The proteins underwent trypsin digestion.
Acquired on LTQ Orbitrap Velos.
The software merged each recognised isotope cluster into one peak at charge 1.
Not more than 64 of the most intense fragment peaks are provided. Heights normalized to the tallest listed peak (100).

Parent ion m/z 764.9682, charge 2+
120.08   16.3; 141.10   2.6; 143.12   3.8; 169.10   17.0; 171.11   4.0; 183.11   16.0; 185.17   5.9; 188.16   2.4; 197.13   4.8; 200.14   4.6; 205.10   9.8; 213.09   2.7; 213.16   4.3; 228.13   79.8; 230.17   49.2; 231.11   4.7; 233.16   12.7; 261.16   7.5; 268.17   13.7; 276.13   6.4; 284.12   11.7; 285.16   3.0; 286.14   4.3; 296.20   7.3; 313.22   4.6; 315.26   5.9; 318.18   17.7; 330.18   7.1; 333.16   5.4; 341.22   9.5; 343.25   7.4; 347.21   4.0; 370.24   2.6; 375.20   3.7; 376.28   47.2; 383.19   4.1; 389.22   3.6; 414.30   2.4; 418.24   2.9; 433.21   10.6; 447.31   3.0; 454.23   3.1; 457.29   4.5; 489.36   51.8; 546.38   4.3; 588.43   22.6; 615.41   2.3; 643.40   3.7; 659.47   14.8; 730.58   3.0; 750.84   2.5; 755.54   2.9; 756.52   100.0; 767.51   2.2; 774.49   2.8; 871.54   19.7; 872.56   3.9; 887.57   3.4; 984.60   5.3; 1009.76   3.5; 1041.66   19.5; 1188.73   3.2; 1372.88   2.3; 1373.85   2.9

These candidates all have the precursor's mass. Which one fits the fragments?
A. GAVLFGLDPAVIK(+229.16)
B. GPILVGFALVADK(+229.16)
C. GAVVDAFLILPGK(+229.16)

A, namely GAVLFGLDPAVIK(+229.16).

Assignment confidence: confident, 99%
Ions assigned: 376.28: y1, 489.36: y2, 588.43: y3, 659.47: y4, 756.52: y5, 871.54: y6, 1041.66: y8, 1188.73: y9, 228.13: b3, 341.22: b4, 200.14: a3, 313.22: a4, 141.10: internal PA-CO, 143.12: internal AV-CO, 169.10: internal PA, 171.11: internal AV, 185.17: internal VL-CO, 205.10: internal FG, 213.09: internal DP, 213.16: internal VL, 233.16: internal LF-CO, 261.16: internal LF, 268.17: internal PAV, 284.12: internal DPA, 286.14: internal GLD, 318.18: internal LFG, 383.19: internal GLDP, 433.21: internal FGLD, 120.08: imm F, 230.17: intact tag